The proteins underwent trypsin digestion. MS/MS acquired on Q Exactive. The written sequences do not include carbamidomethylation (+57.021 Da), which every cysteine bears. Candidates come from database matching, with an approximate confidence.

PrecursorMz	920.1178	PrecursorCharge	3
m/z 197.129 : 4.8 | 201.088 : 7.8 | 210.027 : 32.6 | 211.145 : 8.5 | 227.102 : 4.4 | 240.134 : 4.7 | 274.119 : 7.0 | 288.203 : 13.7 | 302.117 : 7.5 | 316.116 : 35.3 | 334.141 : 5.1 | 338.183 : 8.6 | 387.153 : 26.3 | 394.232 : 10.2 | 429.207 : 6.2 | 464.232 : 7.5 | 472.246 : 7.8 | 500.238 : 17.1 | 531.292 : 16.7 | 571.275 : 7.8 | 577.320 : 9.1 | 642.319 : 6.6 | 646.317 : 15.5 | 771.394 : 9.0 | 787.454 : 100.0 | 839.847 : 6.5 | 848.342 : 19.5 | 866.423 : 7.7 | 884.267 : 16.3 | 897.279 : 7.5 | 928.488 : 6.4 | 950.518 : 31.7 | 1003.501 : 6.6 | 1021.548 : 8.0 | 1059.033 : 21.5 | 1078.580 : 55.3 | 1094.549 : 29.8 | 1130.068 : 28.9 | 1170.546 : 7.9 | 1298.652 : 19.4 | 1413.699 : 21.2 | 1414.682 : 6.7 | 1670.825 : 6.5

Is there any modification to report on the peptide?
Negative.

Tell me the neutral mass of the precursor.
The value is 2757.332 Da, the product of (m/z − 1.00728) and 3.

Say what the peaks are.
y4 at 464.23, y5 at 577.32, y7 at 787.45, y7^2 at 394.23, y8 at 950.52, y9 at 1021.55, y10 at 1078.58, y12 at 1298.65, y13 at 1413.70, y14^2 at 771.39, y15 at 1670.83, y19^2 at 1059.03, y20^2 at 1094.55, y21^2 at 1130.07, b3 at 316.12, b4 at 387.15, b5 at 500.24, b6 at 571.28, b7 at 642.32, a5 at 472.25, internal EA at 201.09, internal PL at 211.15, internal AFD at 334.14

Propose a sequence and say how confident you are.
ADEALAAFDALEKDGYGAYPLLASMR
Match probability: 0.99

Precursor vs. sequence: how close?
The m/z calculates to 920.1179, so the error is -0.1 ppm.

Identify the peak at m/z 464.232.
m/z 464.232 is identified as y4, representing the last 4 residues (ASMR), charge 1+.

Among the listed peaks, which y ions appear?
y4, y5, y7, y8, y9, y10, y12, y13, y14, y15, y19, y20 and y21.